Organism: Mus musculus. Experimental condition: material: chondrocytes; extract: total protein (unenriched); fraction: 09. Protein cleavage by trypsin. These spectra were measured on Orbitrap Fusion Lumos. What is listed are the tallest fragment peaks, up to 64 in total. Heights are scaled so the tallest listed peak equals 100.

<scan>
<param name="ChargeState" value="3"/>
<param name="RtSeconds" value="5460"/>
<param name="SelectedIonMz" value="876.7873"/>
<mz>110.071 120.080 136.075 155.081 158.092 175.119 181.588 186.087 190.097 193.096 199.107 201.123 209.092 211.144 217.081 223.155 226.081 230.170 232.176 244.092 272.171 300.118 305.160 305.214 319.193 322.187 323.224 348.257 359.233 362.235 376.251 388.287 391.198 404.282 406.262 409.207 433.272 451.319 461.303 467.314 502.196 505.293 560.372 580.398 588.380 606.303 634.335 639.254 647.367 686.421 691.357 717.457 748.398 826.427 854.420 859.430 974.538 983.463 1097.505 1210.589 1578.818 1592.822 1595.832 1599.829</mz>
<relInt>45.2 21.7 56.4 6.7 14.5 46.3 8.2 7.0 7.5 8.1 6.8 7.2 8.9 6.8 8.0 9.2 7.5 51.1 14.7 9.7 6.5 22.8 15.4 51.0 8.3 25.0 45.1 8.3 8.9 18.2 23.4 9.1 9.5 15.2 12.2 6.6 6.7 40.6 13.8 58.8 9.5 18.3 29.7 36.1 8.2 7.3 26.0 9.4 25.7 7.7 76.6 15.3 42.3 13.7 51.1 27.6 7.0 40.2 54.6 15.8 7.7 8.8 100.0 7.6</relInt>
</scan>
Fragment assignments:
imm(H)	110.071
imm(Y)	136.075
internal PSD	300.118
cleaved tag	305.214
internal AHI	322.187
a1	348.257
b1	376.251
y1	451.319
b2	505.293
b3	634.335
b4	691.357
a5	826.427
b5	854.420
b6	983.463
b7	1097.505
b8	1210.589
Candidate: (+304.21)-AEEGYENLLSPSDM(+15.99)AHIK(+304.21) (0.80); else (+304.21)-AEEGYENLLSPSDMAH(+15.99)IK(+304.21) (0.15)
The fragments leave the site open.
Organism: Mus musculus